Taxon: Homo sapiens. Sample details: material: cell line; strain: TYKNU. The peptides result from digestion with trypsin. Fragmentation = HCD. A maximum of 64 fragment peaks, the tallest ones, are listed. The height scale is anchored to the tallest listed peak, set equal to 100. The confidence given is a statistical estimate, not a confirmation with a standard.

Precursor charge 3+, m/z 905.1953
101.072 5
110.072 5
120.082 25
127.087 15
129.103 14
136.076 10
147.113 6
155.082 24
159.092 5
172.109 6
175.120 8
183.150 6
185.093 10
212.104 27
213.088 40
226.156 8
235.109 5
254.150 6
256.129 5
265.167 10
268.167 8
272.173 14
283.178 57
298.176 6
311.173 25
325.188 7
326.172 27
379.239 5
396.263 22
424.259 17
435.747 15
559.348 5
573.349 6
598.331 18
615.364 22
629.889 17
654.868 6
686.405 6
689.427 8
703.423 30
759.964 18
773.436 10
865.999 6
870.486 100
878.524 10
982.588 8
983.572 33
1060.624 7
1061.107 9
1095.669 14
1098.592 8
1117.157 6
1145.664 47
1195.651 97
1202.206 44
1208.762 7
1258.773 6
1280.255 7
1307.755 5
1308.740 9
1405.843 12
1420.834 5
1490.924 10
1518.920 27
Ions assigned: [(175.120, "y1"), (272.173, "y2"), (615.364, "y5"), (686.405, "y6"), (773.436, "y7"), (870.486, "y8"), (435.747, "y8²⁺"), (983.572, "y9"), (1098.592, "y10"), (1195.651, "y11"), (598.331, "y11²⁺"), (1308.740, "y12"), (654.868, "y12²⁺"), (1117.157, "y20²⁺"), (1202.206, "y22²⁺"), (1280.255, "y24²⁺"), (155.082, "b2"), (212.104, "b3"), (311.173, "b4"), (424.259, "b5"), (878.524, "b9"), (573.349, "b12²⁺"), (1258.773, "b13"), (629.889, "b13²⁺"), (1405.843, "b14"), (703.423, "b14²⁺"), (1518.920, "b15"), (759.964, "b15²⁺"), (865.999, "b17²⁺"), (127.087, "a2"), (283.178, "a4"), (396.263, "a5"), (1490.924, "a15"), (185.093, "int PS"), (213.088, "int PD"), (254.150, "int PGV"), (256.129, "int PSA"), (268.167, "int PGL"), (298.176, "int LPS"), (326.172, "int LPD"), (101.072, "immonium Q"), (120.082, "immonium F")]
Top hit: GPGVLGIQRPGLLFLPDLPSAPFVPR
Probability correct: 0.99
Modifications: none
Formula: C129H205N33O31
Calculated monoisotopic mass: 2712.5479 Da
Mass error: +5.9 ppm
Matched intensity: 81%
Source protein: Aspartate beta-hydroxylase domain-containing protein 1 (ASPHD1, Q5U4P2)
Location: 178-203
Measured neutral mass: 2712.564 Da
Residues the ladder does not order: G1-P2, I7-R9, P10-L12, P22-V24